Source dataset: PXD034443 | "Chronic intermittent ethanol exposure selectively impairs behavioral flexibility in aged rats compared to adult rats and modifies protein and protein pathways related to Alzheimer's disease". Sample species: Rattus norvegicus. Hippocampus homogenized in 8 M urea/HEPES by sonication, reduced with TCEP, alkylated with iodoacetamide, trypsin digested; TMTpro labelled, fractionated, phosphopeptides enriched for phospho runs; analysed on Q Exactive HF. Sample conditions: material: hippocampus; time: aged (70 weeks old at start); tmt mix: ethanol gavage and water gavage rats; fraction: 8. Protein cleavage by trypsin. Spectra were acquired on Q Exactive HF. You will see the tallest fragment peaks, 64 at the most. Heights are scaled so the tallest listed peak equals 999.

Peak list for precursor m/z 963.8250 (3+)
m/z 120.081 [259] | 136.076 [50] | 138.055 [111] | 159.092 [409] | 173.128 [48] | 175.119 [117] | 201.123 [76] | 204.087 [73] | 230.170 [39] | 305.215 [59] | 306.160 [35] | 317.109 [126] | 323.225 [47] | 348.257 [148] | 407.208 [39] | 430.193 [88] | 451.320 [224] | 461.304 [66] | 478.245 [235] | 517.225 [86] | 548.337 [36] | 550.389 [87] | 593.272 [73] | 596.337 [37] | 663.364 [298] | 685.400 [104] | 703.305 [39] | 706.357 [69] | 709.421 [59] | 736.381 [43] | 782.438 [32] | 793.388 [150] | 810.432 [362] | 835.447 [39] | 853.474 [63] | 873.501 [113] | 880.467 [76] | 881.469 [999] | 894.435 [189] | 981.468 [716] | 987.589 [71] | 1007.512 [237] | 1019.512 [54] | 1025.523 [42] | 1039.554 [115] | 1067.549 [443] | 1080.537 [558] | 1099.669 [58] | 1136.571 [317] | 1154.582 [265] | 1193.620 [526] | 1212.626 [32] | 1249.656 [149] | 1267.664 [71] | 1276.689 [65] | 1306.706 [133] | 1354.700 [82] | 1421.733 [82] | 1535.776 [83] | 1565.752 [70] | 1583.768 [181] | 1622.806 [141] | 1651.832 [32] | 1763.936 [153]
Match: (+304.21)-GVSDFAWSLSNDILVSTSLDATMR
Confidence: 99%
Chemical formula: C120[13C]7H202N30[15N]2O42S; Calculated mass: 2888.4551 Da; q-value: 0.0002; Protein match: WD repeat domain 13 (Wdr13, G3V6Q3); Residues: 219-242; Precursor neutral mass: 2888.453 Da
Interpreted peaks:
imm(F): 120.081
imm(W): 159.092
int(SL-CO): 173.128
y1: 175.119
int(SL): 201.123
cleaved tag: 305.215
y2: 306.160
int(SND): 317.109
y3: 407.208
int(LSND): 430.193
b2: 461.304
y4: 478.245
b3: 548.337
y5: 593.272
b4: 663.364
y6: 706.357
a5: 782.438
y7: 793.388
b5: 810.432
a6: 853.474
b6: 881.469
y8: 894.435
y9: 981.468
a7: 1039.554
b7: 1067.549
y10: 1080.537
b8-H2O: 1136.571
b8: 1154.582
y11: 1193.620
b9-H2O: 1249.656
b9: 1267.664
y12: 1306.706
b10: 1354.700
y13: 1421.733
y14: 1535.776
b12-H2O: 1565.752
b12: 1583.768
y15: 1622.806